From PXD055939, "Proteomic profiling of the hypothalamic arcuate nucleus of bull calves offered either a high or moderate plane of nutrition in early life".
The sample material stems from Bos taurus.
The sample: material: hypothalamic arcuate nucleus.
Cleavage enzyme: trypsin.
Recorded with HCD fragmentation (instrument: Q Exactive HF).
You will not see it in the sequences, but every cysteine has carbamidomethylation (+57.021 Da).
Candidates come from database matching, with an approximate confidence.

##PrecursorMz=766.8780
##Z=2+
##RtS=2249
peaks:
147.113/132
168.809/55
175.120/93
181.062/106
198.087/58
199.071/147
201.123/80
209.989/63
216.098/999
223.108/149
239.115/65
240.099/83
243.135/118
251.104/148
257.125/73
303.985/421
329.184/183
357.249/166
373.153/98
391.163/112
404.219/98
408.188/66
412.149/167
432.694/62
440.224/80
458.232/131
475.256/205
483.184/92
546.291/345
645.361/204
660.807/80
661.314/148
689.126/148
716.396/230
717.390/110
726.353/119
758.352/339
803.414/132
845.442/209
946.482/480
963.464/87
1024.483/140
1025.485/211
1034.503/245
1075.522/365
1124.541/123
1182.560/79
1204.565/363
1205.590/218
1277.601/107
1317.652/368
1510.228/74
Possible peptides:
1. SQLEETEAVAAQEK (99%)
Modifications: none
Molecular formula: C63H105N17O27
Theoretical neutral mass: 1531.7366 Da
Error: +3.2 ppm
Bond coverage: 11 of 13
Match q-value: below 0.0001
Neutral mass: 1531.741 Da
Order taken from the database: S1-Q2, Q12-E13
Peak assignments: 147.113 = y1; 404.219 = y3; 475.256 = y4; 546.291 = y5; 645.361 = y6; 716.396 = y7; 845.442 = y8; 946.482 = y9; 1075.522 = y10; 1204.565 = y11; 1317.652 = y12; 216.098 = b2; 329.184 = b3; 458.232 = b4; 198.087 = b2-H2O; 199.071 = b2-NH3; 758.352 = parent-NH3(2+); 243.135 = LE internal